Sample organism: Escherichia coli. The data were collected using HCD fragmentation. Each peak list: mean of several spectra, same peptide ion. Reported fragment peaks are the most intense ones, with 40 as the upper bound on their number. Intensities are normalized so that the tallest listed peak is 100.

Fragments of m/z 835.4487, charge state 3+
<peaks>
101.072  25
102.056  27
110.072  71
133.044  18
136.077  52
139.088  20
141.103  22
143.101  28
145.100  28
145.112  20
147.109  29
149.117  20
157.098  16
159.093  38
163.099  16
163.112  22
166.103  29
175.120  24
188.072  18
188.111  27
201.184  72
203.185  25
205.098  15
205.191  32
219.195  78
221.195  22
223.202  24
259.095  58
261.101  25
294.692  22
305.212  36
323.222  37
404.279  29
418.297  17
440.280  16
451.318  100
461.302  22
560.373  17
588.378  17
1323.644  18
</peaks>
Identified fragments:
| m/z | ion |
|---|---|
| 451.318 | y(1) +K(itraq8) |
| 588.378 | y(2) +H |
| 294.692 | y(2)++ |
| 404.279 | b(1) +(itraq8)-V |
| 1323.644 | b(9) |
| 102.056 | immonium E |
| 110.072 | immonium H |
| 133.044 | immonium C(cam) |
| 136.077 | immonium Y |
| 305.212 | tag ion |
Possible identities: {"(itraq8)-VTLC(cam)ESAEEVLAFYHK(itraq8)": 0.90}
PTMs: an iTRAQ 8-plex tag on the N-terminus, carbamidomethylation on C4 and an iTRAQ 8-plex tag on K16 | Chemical formula: C99[13C]14H178N26[15N]2O33S | Theoretical neutral mass: 2503.3242 Da | Source protein: DNA ligase (ligA, P15042) | Organism: Escherichia coli | Order taken from the database: T2-E9, V10-Y14